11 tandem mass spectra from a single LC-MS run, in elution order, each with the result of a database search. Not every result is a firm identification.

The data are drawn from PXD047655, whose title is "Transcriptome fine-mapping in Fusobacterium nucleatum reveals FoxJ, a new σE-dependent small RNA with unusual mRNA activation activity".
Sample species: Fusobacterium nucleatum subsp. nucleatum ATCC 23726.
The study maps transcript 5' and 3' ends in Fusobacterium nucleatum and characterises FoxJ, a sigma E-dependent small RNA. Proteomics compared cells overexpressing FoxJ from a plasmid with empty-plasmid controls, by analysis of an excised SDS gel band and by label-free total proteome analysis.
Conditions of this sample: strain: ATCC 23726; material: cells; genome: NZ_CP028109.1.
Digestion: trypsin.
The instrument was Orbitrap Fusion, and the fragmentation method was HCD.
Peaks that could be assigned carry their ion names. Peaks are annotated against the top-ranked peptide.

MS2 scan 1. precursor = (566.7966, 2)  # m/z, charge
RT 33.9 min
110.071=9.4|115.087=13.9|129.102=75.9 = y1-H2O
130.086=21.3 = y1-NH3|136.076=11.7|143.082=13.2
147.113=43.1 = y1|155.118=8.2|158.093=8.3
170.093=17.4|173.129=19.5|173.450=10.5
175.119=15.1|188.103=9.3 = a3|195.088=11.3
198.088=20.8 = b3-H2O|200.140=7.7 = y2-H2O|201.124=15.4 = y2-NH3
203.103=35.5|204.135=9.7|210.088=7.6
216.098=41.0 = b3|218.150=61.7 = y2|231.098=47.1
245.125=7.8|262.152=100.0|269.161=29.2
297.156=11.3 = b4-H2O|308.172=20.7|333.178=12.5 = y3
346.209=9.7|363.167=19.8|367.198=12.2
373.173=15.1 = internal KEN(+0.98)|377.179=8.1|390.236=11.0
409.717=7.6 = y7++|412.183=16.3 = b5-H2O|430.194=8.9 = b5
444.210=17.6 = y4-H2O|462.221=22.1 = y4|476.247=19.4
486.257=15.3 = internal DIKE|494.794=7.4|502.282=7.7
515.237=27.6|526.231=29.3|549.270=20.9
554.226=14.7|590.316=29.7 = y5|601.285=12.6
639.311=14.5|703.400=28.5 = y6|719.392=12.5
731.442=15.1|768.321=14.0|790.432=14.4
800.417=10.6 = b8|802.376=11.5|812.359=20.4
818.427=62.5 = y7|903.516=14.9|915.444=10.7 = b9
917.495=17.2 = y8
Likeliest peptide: GGTVDIKEN(+0.98)AK
Confidence in the match: near certain
Alternative assignments: none
Molecular formula: C47H81N13O19
Source protein: Autotransporter beta-domain protein (HMPREF0397_1283, D5RDJ8)
Species: Fusobacterium nucleatum
Observed mass: 1131.579 Da

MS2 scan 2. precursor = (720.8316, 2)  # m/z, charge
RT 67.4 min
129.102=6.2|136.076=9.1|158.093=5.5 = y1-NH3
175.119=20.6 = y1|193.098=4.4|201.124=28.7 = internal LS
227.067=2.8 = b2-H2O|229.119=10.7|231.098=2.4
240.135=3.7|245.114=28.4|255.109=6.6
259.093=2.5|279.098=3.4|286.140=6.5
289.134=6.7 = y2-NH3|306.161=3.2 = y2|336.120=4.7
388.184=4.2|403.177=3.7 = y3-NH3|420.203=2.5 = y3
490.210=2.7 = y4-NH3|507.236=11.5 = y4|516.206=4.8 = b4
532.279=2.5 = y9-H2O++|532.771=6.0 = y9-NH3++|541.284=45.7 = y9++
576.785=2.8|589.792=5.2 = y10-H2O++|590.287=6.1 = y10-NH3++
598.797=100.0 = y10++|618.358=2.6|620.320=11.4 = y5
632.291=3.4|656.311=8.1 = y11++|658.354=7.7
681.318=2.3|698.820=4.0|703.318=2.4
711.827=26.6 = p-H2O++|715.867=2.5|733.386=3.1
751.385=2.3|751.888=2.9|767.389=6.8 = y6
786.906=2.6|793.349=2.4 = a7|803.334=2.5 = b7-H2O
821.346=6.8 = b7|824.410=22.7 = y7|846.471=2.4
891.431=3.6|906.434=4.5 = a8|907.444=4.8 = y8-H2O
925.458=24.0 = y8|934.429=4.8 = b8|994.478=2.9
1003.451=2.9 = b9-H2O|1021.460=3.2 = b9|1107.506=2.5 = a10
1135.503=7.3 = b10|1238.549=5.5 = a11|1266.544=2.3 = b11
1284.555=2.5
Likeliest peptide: EDDRTGFLSNMR
Confidence in the match: near certain
Alternative assignments: none
Molecular formula: C58H93N19O22S
Source protein: Peptidase, S41 family (ctpA, D5RD53)
Species: Fusobacterium nucleatum
Observed mass: 1439.649 Da

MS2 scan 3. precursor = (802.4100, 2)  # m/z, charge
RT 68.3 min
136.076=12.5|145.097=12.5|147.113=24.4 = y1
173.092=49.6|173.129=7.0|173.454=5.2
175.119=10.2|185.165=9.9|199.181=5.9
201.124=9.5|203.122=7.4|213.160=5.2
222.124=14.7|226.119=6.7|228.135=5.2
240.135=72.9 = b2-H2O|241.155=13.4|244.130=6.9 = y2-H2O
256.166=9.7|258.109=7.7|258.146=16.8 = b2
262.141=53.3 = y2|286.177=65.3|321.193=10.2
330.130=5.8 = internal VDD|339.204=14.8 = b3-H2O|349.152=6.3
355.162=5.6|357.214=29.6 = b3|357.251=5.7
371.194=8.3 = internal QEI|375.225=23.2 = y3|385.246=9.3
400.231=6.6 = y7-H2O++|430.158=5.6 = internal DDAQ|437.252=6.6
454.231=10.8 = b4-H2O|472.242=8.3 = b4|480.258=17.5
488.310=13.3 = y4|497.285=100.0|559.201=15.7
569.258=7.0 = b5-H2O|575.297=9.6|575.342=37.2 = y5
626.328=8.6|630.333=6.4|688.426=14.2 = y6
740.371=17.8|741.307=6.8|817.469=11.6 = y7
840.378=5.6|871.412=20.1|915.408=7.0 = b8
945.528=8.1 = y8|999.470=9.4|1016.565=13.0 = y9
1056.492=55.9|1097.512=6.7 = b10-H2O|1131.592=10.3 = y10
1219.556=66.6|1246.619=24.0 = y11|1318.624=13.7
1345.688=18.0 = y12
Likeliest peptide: EKVDDAQEISLIDK picked at isotope +1
Confidence in the match: very likely
Alternative assignments: none
Molecular formula: C68H115N17O27
Source protein: ATP synthase subunit b (atpF, Q8RGD8)
Species: Fusobacterium nucleatum
Observed mass: 1602.805 Da (M+1 peak)

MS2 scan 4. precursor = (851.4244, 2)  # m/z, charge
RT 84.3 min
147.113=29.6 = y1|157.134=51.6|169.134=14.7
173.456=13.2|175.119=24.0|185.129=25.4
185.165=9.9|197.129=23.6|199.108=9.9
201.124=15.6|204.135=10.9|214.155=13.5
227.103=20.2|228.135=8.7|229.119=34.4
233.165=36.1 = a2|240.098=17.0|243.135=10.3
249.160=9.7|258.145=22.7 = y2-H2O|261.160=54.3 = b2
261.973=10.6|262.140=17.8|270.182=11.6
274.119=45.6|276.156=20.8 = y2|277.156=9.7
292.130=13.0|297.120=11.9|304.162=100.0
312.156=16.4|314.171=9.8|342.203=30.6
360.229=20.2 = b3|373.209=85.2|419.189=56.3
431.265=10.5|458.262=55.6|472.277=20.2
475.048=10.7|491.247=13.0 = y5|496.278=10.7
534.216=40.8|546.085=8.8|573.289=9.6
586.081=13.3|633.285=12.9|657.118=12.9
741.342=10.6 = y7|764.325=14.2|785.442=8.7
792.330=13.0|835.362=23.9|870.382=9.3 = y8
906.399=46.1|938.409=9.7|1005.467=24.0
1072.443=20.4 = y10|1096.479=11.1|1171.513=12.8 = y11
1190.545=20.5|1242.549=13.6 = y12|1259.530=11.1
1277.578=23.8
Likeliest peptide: LFVVAVSDESYGSAEK picked at isotope +1
Confidence in the match: near certain
Alternative assignments: none
Molecular formula: C76H117N17O27
Source protein: Alpha-2-macroglobulin family protein (HMPREF0397_0223, D5RAI8)
Species: Fusobacterium nucleatum
Observed mass: 1700.834 Da (M+1 peak)

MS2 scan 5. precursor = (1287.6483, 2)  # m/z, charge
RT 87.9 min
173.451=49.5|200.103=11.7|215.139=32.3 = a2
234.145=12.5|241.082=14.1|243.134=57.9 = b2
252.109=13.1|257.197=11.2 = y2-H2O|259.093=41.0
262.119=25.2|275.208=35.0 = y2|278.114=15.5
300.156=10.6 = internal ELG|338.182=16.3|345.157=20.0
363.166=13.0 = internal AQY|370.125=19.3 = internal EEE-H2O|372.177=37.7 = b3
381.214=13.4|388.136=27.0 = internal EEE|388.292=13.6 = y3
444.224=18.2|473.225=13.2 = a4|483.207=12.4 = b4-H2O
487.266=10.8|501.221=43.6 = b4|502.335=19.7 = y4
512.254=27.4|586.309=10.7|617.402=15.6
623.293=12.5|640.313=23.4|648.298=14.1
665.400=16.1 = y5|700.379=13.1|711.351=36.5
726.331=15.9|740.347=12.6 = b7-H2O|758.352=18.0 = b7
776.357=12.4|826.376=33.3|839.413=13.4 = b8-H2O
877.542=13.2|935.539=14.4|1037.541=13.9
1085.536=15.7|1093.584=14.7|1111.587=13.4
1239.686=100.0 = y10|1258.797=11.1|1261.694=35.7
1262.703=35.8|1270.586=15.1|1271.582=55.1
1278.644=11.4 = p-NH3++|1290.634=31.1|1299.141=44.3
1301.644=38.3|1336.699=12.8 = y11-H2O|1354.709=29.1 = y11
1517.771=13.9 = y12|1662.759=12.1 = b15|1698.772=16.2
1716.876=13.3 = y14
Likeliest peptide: IEEELGSVAQYN(+0.98)GRDVFYNIKK picked at isotope +1
Confidence in the match: very likely
Alternative assignments: none
Molecular formula: C115H177N29O38
Source protein: Enolase (eno, Q8RI55)
Species: Fusobacterium nucleatum
Observed mass: 2573.282 Da (M+1 peak)

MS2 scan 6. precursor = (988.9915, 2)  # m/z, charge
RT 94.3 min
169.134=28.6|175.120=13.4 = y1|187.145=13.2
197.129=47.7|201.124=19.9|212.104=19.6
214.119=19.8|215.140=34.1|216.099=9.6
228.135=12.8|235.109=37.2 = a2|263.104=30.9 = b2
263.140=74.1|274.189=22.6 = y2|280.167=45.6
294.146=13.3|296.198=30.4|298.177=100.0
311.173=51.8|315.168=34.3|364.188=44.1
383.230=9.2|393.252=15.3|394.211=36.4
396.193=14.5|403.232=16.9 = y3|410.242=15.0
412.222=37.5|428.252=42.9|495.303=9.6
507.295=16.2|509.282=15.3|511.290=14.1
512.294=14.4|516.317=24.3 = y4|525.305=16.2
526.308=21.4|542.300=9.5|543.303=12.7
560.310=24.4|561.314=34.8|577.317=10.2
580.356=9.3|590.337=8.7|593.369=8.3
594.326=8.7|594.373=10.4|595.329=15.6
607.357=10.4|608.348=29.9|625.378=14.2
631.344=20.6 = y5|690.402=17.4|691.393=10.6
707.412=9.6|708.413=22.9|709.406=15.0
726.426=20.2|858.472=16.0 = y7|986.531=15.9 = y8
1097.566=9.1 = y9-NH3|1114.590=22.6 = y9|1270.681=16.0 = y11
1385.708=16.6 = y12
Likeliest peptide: DFLNTN(+0.98)GVQQNIDIEVR picked at isotope +1
Confidence in the match: very likely
Alternative assignments: none
Molecular formula: C84H134N24O31
Source protein: Phosphoribosylformylglycinamidine synthase (purL, D5RA32)
Species: Fusobacterium nucleatum
Observed mass: 1975.968 Da (M+1 peak)

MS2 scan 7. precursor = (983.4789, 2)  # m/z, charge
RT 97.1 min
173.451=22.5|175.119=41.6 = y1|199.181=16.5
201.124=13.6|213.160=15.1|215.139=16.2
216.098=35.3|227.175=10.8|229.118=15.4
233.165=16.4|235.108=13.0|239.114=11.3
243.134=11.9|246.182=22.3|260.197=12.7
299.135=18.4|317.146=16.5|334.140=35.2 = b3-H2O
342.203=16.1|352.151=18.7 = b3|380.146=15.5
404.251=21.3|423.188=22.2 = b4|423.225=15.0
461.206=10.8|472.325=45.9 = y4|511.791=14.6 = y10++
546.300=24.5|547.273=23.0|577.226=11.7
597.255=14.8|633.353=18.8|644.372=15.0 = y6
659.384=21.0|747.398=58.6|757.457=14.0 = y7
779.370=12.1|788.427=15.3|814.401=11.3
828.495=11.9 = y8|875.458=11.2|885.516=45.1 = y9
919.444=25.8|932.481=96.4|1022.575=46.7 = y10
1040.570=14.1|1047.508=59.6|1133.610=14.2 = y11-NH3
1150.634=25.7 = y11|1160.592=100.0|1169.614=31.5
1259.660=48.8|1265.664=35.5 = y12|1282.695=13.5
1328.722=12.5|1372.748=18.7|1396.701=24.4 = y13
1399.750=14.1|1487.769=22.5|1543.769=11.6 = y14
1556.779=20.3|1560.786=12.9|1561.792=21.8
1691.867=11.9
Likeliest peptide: STYAFMN(+0.98)QHGALGDLALR
Confidence in the match: near certain
Alternative assignments: none
Molecular formula: C86H132N24O27S
Source protein: ABC transporter, substrate-binding protein, family 5 (HMPREF0397_1636, D5REK1)
Species: Fusobacterium nucleatum
Observed mass: 1964.943 Da

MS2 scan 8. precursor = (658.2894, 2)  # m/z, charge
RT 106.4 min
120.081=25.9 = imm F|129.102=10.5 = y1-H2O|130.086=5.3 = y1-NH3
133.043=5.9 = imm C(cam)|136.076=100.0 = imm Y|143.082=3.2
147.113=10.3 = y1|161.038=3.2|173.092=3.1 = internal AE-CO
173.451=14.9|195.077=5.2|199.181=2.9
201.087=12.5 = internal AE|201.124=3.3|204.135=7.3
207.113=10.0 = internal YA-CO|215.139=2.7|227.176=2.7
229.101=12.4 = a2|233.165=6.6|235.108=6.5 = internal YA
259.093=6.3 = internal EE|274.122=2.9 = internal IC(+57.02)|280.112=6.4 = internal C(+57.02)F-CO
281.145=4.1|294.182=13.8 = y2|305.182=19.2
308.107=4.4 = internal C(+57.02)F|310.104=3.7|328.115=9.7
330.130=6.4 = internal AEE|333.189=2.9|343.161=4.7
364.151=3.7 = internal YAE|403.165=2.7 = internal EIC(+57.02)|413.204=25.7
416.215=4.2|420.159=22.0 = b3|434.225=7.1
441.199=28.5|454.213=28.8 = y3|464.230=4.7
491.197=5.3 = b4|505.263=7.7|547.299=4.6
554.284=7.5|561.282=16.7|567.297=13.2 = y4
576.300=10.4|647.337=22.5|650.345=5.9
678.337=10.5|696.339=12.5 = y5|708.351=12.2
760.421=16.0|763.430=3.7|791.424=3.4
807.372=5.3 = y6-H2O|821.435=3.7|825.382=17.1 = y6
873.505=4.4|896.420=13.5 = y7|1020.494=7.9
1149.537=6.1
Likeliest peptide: C(+39.99)IYAEEIC(+57.02)FK
Confidence in the match: likely
Alternative assignments: none
Observed mass: 1314.564 Da

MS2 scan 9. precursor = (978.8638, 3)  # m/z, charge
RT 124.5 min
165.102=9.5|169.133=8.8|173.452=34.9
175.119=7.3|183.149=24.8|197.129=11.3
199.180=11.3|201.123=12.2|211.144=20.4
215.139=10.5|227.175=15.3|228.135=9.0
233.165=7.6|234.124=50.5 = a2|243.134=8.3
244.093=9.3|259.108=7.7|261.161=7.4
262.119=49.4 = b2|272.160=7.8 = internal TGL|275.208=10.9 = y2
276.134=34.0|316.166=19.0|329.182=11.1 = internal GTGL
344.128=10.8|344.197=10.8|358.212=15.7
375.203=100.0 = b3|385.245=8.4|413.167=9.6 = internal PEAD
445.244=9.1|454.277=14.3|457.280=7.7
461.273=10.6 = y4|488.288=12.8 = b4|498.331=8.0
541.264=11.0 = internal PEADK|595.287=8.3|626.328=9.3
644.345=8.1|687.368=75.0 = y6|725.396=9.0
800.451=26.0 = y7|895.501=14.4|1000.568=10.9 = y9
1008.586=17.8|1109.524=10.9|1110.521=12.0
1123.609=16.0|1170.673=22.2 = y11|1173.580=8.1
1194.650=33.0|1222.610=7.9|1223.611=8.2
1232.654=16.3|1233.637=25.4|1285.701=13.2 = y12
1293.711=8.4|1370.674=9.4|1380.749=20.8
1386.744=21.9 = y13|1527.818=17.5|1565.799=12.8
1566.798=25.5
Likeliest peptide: NFLLVGGTGLYLNSVTN(+0.98)GLSILPEADKK
Confidence in the match: likely
Alternative assignments: NFLLVGGTGLYINSVTN(+0.98)GLSILPEADKK (long shot)
Observed mass: 2933.570 Da

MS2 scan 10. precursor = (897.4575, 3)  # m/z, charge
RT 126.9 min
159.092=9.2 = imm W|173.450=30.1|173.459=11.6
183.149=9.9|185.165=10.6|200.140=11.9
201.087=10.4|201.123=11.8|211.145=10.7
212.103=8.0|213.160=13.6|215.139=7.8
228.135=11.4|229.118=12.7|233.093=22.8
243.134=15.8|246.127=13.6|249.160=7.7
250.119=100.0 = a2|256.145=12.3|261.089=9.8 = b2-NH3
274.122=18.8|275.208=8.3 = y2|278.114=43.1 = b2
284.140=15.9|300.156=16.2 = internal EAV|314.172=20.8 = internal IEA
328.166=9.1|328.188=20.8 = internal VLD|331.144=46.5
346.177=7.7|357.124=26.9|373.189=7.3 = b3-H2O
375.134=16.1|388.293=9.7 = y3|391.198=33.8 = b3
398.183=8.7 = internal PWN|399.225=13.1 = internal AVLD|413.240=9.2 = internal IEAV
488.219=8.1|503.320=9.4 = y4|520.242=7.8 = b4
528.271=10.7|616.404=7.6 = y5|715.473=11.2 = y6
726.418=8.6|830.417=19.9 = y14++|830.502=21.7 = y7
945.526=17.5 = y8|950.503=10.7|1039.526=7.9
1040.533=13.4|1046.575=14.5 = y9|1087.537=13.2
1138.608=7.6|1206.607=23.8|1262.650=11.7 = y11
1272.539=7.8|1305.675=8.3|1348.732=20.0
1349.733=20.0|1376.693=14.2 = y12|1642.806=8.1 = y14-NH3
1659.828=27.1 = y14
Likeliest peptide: NYIEAVLDLPWNSETN(+0.98)DVLDLKK
Confidence in the match: near certain
Alternative assignments: none
Molecular formula: C121H188N28O41
Source protein: Lon protease (lon, D5RDI5)
Species: Fusobacterium nucleatum
Observed mass: 2689.351 Da

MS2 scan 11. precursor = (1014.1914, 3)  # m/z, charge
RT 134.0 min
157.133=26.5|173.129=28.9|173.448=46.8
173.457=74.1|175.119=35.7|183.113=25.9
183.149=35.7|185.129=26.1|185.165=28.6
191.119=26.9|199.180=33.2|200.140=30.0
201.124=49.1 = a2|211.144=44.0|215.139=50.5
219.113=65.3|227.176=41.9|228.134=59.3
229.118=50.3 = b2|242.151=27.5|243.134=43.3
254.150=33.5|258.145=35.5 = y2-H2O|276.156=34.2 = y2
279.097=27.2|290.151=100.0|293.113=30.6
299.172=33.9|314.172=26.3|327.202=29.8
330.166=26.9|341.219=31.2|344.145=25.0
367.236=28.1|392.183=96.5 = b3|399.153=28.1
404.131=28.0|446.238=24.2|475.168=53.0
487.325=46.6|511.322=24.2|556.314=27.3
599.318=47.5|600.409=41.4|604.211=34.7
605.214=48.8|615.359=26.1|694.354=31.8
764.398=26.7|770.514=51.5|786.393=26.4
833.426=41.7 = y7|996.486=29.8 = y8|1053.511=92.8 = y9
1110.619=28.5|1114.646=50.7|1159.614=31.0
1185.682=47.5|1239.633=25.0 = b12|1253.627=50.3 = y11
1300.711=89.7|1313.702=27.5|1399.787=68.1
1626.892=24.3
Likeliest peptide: IDYITGTSIGAFIGTLYSIGYTVDEIEK picked at isotope +1
Confidence in the match: very likely
Alternative assignments: none
Molecular formula: C140H215N29O46
Source protein: Phospholipase, patatin family (HMPREF0397_1968, D5RFI3)
Species: Fusobacterium nucleatum
Observed mass: 3039.552 Da (M+1 peak)